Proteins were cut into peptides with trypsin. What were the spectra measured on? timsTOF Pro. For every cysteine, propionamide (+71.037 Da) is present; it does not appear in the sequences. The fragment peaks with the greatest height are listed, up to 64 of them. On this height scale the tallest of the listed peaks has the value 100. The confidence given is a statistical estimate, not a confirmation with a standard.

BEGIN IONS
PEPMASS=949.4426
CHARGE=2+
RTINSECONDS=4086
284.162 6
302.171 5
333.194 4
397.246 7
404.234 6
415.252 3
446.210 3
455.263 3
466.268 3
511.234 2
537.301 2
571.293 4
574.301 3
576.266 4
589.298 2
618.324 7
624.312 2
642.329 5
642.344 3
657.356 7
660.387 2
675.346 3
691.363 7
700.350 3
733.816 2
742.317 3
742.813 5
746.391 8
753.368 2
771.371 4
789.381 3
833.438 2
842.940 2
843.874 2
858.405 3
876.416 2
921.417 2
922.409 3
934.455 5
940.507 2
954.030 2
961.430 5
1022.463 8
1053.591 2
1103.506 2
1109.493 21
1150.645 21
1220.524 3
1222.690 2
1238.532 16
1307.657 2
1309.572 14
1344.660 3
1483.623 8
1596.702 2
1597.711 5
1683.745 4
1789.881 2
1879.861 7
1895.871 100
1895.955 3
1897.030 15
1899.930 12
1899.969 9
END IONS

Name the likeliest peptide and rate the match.
TISLCAESTDDCLAWK (0.99)

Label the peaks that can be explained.
1109.493 (y9+), 1238.532 (y10+), 1309.572 (y11+), 1022.463 (y8+), 1483.623 (y12+), 397.246 (b4-H2O+), 691.363 (y5+), 284.162 (b3-H2O+), 404.234 (y3+), 742.813 (y12++ M+1), 642.329 (b6-H2O+), 302.171 (b3+), 333.194 (y2+), 1683.745 (y14+), 771.371 (b7-H2O+), 571.293 (b5-H2O+), 1220.524 (y10-H2O+), 446.210 (internal SLCA), 789.381 (b7+), 858.405 (b8-H2O+), 742.317 (y12++), 415.252 (b4+), 921.417 (y7+), 589.298 (b5+), 876.416 (b8+), 1596.702 (y13+)

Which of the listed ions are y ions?
y2, y3, y5, y7, y8, y9, y10, y11, y12, y13 and y14.

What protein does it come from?
Pleckstrin homology domain-containing family B member 2 (PLEKHB2, Q96CS7), residues 86 to 101.